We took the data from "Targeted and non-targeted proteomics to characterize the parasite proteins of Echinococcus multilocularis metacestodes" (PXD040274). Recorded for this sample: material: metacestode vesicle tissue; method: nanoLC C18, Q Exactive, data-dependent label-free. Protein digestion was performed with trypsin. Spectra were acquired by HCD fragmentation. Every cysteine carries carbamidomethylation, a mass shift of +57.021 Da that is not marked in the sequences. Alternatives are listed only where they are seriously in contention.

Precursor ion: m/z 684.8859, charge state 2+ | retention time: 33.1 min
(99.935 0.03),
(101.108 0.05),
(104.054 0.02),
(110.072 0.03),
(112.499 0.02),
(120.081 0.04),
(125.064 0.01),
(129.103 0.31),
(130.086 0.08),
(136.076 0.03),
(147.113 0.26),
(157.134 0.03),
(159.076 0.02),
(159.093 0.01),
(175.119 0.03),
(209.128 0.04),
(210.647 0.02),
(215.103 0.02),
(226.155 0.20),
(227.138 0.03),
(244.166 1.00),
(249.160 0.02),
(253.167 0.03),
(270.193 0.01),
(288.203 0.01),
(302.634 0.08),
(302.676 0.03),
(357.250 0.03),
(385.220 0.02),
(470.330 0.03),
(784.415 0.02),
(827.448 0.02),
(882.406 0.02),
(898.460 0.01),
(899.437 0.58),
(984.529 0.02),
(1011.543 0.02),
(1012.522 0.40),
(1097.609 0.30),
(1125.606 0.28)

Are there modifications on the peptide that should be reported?
Nope.

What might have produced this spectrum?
{"LRDWNVDLIPK": 0.99}

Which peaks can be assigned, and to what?
immonium K at 101.108 | y1-H2O at 129.103 | y1-NH3 at 130.086 | y1 at 147.113 | immonium W at 159.093 | internal VD at 215.103 | y2-H2O at 226.155 | y2-NH3 at 227.138 | y2 at 244.166 | b2-NH3 at 253.167 | b2 at 270.193 | y3 at 357.250 | b3 at 385.220 | y4 at 470.330 | b6 at 784.415 | b7-NH3 at 882.406 | b7 at 899.437 | a8 at 984.529 | b8 at 1012.522 | a9 at 1097.609 | b9 at 1125.606

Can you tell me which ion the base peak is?
Peak m/z 244.166 -> y2: the last 2 residues (PK), charge 1+.

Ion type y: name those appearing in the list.
y1, y2, y3 and y4.